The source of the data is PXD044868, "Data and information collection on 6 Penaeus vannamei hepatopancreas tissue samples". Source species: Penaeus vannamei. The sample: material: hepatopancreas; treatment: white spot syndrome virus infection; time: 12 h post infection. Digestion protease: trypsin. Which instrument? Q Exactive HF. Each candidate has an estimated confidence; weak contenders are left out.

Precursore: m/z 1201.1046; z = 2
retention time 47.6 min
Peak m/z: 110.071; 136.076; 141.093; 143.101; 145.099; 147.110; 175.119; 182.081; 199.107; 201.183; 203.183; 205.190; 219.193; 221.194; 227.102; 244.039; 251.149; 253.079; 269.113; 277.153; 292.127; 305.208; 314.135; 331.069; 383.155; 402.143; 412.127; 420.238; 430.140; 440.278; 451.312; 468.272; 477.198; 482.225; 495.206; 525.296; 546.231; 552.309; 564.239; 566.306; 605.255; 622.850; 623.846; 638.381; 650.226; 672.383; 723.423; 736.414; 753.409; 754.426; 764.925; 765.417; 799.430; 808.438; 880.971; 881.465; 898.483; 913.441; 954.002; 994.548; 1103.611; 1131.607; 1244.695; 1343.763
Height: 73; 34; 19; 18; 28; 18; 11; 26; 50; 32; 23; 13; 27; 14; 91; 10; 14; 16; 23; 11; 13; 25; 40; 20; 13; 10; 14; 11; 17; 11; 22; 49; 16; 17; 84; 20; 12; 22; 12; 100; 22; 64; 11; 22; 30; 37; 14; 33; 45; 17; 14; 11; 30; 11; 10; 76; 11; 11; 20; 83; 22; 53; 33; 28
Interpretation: [iTRAQ8plex]-YGIDQLHLVQGSYQPESY
Certainty: very high
Modified residues: an iTRAQ 8-plex tag on the N-terminus
Calculated mass: 2400.1904 Da
Precursor error: +1.7 ppm
Bonds covered: 15 of 17
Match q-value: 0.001
Source protein: EGF-like domain-containing protein (C7M84_016832, A0A3R7QEV9)
Protein positions: 1107-1124
Taxon: Penaeus vannamei
Observed mass: 2400.195 Da
Residues whose order the peaks leave open: Y13-Q14, P15-E16
Fragment annotation:
110.071 immonium H
136.076 immonium Y
182.081 y1
199.107 internal PE-CO
227.102 internal PE
251.149 internal LH
269.113 y2
292.127 internal YQ
314.135 internal PES
440.278 a1
468.272 b1
477.198 y4-H2O
495.206 y4
525.296 b2
605.255 y5-H2O
638.381 b3
672.383 b9++
736.414 b10++
753.409 b4
764.925 b11++
799.430 b12-H2O++
808.438 b12++
880.971 b13-H2O++
881.465 b5
954.002 b14++
994.548 b6
1103.611 a7
1131.607 b7
1244.695 b8
1343.763 b9